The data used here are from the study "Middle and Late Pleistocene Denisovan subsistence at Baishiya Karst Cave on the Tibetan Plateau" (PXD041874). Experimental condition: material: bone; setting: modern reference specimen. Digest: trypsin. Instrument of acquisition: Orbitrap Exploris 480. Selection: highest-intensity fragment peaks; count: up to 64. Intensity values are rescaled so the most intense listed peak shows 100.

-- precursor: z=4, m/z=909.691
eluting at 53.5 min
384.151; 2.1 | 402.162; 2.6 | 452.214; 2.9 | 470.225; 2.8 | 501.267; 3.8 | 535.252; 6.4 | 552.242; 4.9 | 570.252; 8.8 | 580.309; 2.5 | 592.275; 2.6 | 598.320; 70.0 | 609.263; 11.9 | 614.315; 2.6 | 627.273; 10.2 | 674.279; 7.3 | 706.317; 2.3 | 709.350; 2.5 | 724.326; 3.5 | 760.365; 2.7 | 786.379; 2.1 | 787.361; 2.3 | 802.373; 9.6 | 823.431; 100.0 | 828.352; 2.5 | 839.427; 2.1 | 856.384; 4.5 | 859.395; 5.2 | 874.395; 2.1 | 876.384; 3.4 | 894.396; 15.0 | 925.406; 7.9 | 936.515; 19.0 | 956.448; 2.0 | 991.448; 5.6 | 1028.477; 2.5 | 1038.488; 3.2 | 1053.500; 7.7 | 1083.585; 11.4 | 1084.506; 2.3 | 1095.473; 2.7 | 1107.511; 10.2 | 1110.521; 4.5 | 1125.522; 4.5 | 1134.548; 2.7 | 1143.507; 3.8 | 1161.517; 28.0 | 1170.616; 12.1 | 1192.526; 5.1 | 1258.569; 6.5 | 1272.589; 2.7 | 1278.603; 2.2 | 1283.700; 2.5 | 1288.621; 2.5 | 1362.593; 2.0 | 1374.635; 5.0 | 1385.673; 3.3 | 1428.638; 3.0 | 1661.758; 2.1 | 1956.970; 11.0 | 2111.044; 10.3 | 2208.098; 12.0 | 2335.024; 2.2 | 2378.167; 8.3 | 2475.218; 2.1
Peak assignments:
- 501.267: y4
- 598.320: y5 +P
- 823.431: y7 +PQ
- 936.515: y8 +L
- 1083.585: y9 +F
- 1170.616: y10 +S
- 1283.700: y11 +L
- 1956.970: y18
- 2111.044: y20 +PG
- 2208.098: y21 +P
- 2378.167: y23 +P[Oxidation]G
- 2475.218: y24 +P
- 402.162: b5
- 570.252: b7 +PA
- 627.273: b8 +G
- 724.326: b9 +P
- 894.396: b11 +P[Oxidation]G
- 991.448: b12 +P
- 1161.517: b14 +P[Oxidation]G
- 1258.569: b15 +P
- 1428.638: b17 +P[Oxidation]G
- 580.309: y5-H2O
- 709.350: y6-NH3
- 384.151: b5-H2O
- 552.242: b7-H2O
- 609.263: b8-H2O
- 706.317: b9-H2O
- 876.384: b11-H2O
- 1143.507: b14-H2O
- 1661.758: b20-H2O
- 2335.024: b27-H2O
- 452.214: internal-PPQE
- 535.252: internal-PP[Oxidation]GPP[Oxidation]G
Potential peptides: {"TGDAGPAGPP[Oxidation]GPP[Oxidation]GPP[Oxidation]GPPGPPSGGYDLSFLPQPPQEK": "40%"}